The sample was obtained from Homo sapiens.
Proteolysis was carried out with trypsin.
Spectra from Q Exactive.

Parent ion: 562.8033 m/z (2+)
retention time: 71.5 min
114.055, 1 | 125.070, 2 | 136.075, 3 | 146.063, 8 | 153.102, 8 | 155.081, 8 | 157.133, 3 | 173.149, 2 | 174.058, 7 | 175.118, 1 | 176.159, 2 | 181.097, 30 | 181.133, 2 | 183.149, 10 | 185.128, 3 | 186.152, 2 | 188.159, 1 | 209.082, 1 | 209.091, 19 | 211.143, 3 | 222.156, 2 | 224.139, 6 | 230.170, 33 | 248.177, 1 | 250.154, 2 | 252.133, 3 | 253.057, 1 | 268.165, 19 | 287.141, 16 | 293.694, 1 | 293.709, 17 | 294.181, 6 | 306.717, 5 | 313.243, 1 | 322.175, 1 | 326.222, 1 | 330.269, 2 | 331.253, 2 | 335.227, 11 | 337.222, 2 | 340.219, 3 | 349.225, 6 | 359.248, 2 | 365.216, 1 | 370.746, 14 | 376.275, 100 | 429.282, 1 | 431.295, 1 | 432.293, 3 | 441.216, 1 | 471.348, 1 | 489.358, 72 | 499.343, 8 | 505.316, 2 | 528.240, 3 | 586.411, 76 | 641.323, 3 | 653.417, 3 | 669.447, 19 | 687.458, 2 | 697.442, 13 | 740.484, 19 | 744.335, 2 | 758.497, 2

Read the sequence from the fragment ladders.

The precursor sits at m/z 562.8033 with charge 2+, so the neutral mass is 1123.592 Da.

y-ion series, C-terminus onward, starting at 19.018 (water plus a proton):
y1 376.275: +357.257 = K(+229.16)
y2 489.358: +113.083 = L/I
y3 586.411: +97.053 = P
Interval from the last y ion to the full peptide (MH+): 538.19 = an unassigned stretch

b series read N-terminus first; origin at a proton (1.007):
b1 174.058: +173.051 = M with the terminal +42.01
b2 287.141: +113.083 = L/I

The complement of y 586.411 lies 252.05 from b 287.141: an unassigned stretch

Putting the steps together: (+42.01)-ML{252.05}PLK(+229.16). This is not a full sequence. Each L may be isoleucine.

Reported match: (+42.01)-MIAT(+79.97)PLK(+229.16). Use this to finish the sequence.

252.05: AT(+79.97), 252.051 by calculation
Peptide mass: 1123.592 Da (calculated).

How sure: confident
Labelled peaks: 376.28 y1, 586.41 y3, 489.36 y2, 230.17 intact tag, 740.48 y5-H3PO4, 669.45 y4-H3PO4, 287.14 b2, 370.75 y5-H3PO4++, 335.23 y4-H3PO4++, 183.15 int(PL-CO), 146.06 a1, 174.06 b1, 185.13 int(IA), 211.14 int(PL), 157.13 int(IA-CO), 359.25 y1-NH3, 253.06 int(AT(+79.97)), 471.35 y2-H2O, 441.22 b4-H3PO4